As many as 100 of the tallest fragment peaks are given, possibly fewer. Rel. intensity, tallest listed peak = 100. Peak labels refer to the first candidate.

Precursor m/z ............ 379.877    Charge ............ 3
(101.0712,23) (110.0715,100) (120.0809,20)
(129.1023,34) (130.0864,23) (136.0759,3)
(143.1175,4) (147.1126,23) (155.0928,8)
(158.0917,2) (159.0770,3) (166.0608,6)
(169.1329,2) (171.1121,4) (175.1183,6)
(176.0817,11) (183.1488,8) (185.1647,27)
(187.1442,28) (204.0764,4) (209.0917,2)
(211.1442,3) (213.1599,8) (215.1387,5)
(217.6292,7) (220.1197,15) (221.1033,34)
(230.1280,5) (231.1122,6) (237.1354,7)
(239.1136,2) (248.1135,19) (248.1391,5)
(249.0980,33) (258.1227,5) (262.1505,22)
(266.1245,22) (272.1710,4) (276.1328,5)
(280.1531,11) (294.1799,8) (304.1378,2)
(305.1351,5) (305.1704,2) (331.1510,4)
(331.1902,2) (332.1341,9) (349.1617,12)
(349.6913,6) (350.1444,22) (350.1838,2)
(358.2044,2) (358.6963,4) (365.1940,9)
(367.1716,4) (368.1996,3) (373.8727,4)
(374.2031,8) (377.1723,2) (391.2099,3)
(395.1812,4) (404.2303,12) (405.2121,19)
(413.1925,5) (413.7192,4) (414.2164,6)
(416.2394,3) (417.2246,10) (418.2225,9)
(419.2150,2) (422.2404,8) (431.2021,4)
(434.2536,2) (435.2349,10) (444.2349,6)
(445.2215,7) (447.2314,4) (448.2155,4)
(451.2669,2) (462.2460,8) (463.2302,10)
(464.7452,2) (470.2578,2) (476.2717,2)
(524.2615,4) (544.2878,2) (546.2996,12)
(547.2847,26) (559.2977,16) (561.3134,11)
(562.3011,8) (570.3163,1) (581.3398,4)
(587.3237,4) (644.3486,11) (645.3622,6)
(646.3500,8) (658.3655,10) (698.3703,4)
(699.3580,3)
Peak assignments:
mz,ion
147.1126,y1
294.1799,y2
422.2404,y3
559.2977,y4
280.1531,y4 2+
658.3655,y5
266.1245,b2
367.1716,b3
358.6963,b6 2+
129.1023,y1-H2O
130.0864,y1-NH3
404.2303,y3-H2O
405.2121,y3-NH3
248.1135,b2-H2O
249.0980,b2-NH3
349.1617,b3-H2O
350.1444,b3-NH3
462.2460,b4-H2O
463.2302,b4-NH3
561.3134,b5-H2O
562.3011,b5-NH3
698.3703,b6-H2O
699.3580,b6-NH3
349.6913,b6-H2O 2+
350.1838,b6-NH3 2+
413.7192,b7-H2O 2+
101.0712,a1
373.8727,precursor-H2O 3+
374.2031,precursor-NH3 3+
185.1647,int. IV-CO
187.1442,int. TI-CO
213.1599,int. IV
215.1387,int. TI
221.1033,int. HT-H2O
237.1354,int. VH
239.1136,int. HT
248.1391,int. QF-CO
276.1328,int. QF
365.1940,int. VHQ
413.1925,int. HQF
451.2669,int. HTIV
110.0715,Imm-H
120.0809,Imm-F
Rank 1: QHTIVHQFK, firm, 99%
PTMs: none
Molecular formula: C52H80N16O13
Bonds covered: 7 of 8
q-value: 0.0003
Precursor neutral mass: 1136.609 Da
Order not fixed by the main ion series: Q1-H2

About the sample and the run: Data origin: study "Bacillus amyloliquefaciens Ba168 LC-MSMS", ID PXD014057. The sample originates from Bacillus amyloliquefaciens. Conditions of this sample: strain: Ba168 (CGMCC 6462); material: culture supernatant proteins; medium: inorganic nitrogen medium (glucose, ammonium sulfate); time: 72 h; extract: ammonium sulfate precipitate, tryptic digest. Digest: trypsin. The experiment used Q Exactive as its mass spectrometer.